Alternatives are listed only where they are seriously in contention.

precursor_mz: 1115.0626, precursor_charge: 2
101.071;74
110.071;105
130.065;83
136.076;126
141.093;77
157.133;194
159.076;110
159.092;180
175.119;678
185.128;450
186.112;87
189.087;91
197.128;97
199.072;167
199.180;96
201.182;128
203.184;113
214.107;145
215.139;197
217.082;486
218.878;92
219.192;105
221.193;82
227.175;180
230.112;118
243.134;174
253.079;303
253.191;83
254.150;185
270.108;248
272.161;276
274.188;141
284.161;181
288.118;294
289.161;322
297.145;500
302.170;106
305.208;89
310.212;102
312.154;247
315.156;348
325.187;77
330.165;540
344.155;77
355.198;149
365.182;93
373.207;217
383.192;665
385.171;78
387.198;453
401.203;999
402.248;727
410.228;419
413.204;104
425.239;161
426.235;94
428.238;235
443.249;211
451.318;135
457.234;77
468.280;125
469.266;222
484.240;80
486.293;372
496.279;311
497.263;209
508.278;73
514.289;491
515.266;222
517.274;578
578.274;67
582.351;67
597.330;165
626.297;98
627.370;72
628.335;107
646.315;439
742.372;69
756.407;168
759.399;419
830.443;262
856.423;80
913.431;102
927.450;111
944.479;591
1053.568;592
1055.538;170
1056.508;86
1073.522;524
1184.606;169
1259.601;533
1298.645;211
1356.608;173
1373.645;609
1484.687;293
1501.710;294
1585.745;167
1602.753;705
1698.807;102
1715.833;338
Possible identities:
  LASEILTQNWENALEDLNR	99%
Modifications: none; Precursor mass error: +1.5 ppm; Intensity explained: 65%; Backbone bonds with an ion: 17 of 18; Neutral mass: 2228.111 Da; Residues whose order the peaks leave open: L1-A2
What each peak is: 175.119 = y(1), 289.161 = y(2), 402.248 = y(3), 517.274 = y(4), 646.315 = y(5), 759.399 = y(6), 830.443 = y(7), 944.479 = y(8), 1073.522 = y(9), 1259.601 = y(10), 1373.645 = y(11), 1501.710 = y(12), 1602.753 = y(13), 1715.833 = y(14), 185.128 = b(2), 272.161 = b(3), 401.203 = b(4), 514.289 = b(5), 627.370 = b(6), 742.372 = y(6)-NH3, 927.450 = y(8)-NH3, 1356.608 = y(11)-NH3, 1484.687 = y(12)-NH3, 1698.807 = y(14)-NH3, 254.150 = b(3)-H2O, 383.192 = b(4)-H2O, 496.279 = b(5)-H2O, 157.133 = a(2), 373.207 = a(4), 486.293 = a(5), 159.076 = internal-AS, 189.087 = internal-SE-CO, 197.128 = internal-LT-H2O, 199.072 = internal-SE-H2O, 199.180 = internal-IL-CO, 215.139 = internal-LT, 217.082 = internal-SE, 227.175 = internal-IL, 230.112 = internal-TQ, 243.134 = internal-EI, 270.108 = internal-ASE-H2O, 288.118 = internal-ASE, 312.154 = internal-SEI-H2O, 330.165 = internal-SEI, 344.155 = internal-TQN, 443.249 = internal-SEIL, 101.071 = Imm-Q, 159.092 = Imm-W

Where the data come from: This one is from Penaeus vannamei. Proteolytic enzyme: trypsin. Instrument of acquisition: Q Exactive HF.